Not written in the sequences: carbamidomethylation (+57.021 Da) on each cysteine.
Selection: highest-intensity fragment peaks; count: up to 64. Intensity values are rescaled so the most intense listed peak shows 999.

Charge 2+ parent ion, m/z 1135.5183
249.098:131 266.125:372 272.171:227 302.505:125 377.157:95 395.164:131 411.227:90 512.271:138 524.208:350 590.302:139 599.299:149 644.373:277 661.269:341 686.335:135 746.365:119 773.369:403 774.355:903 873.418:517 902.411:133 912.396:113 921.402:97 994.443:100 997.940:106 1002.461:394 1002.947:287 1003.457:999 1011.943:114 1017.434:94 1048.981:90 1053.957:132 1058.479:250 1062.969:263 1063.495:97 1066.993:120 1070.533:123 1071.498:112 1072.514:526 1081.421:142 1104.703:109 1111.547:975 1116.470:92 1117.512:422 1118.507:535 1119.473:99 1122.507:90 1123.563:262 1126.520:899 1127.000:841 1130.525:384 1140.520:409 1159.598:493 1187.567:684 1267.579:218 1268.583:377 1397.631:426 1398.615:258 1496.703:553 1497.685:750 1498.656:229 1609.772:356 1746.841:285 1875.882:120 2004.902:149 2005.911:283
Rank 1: HQEEHIVEQHTESSSTYTK - 99%
PTMs: none; Formula: C95H144N28O37; Precursor mass error: -1.2 ppm; Explained intensity: 65%; Bond coverage: 17 of 18; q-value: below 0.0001; Precursor neutral mass: 2269.022 Da; Residues whose order the peaks leave open: T18-K19
What each peak is: 1003.457 = y9, 774.355 = b6, 1126.520 = precursor-H2O++, 1127.000 = precursor-NH3++, 1497.685 = b12, 1496.703 = y13, 873.418 = b7, 1397.631 = y12, 1140.520 = y10, 773.369 = y7, 1002.461 = b8, 1130.525 = b9, 1268.583 = y11, 266.125 = b2, 1609.772 = y14, 524.208 = b4, 661.269 = b5, 1002.947 = y17++, 1746.841 = y15, 2005.911 = y17 13C, 1058.479 = y18-NH3++, 1267.579 = b10, 599.299 = y5, 2004.902 = y17, 512.271 = y4, 686.335 = y6, 902.411 = y8, 1053.957 = b18-NH3++, 249.098 = b2-NH3, 395.164 = b3, 1066.993 = y18++, 1875.882 = y16, 1011.943 = b17++, 994.443 = y17-NH3++, 921.402 = b16-H2O++, 377.157 = b3-H2O, 1122.507 = y10-H2O, 411.227 = y3

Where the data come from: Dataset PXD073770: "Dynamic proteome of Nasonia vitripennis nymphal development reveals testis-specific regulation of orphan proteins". Sampled organism(s): Nasonia vitripennis. Proteins were cut into peptides with trypsin. Acquisition instrument: Q Exactive HF.